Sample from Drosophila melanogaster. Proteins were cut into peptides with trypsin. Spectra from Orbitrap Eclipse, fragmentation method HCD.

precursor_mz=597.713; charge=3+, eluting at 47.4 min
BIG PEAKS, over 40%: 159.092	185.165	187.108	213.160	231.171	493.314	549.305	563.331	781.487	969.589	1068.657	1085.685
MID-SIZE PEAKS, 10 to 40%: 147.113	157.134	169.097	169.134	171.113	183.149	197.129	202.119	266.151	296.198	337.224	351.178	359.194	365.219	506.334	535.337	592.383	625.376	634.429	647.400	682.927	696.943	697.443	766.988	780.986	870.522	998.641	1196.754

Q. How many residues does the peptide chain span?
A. Its length is 17 residues.

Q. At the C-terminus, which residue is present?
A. Leucine or isoleucine, i.e. L/I.

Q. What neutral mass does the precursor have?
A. In daltons, 1790.117, from (m/z − 1.00728) × 3.

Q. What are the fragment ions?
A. a(2) 185.165, b(2) 213.160, y(2) 231.171, internal PAP 266.151, internal PVV 296.198, internal VNH 351.178, internal PAPV 365.219, internal PPLVV 506.334, a(5) 535.337, b(5) 563.331, internal PPLVVK 634.429, b(12)++ 647.400, b(13)++ 682.927, b(15)++ 780.986, b(15)++ isotope 781.487, b(8) 870.522, b(9) 969.589, b(10) 1068.657, b(11) 1196.754

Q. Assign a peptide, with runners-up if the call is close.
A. VLVNHPPLVVKPAPVVL
Certainty: 99%

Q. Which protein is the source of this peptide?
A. Chorion protein S38 (Cp38, P07183), residues 136 to 152 (not unique: other genes encoding it, 1).

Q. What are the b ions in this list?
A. b2, b5, b8, b9, b10, b11, b12, b13 and b15.

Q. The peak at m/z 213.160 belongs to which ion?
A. The ion at m/z 213.160 is b(2), corresponding to the first 2 residues (VL), charge 1+.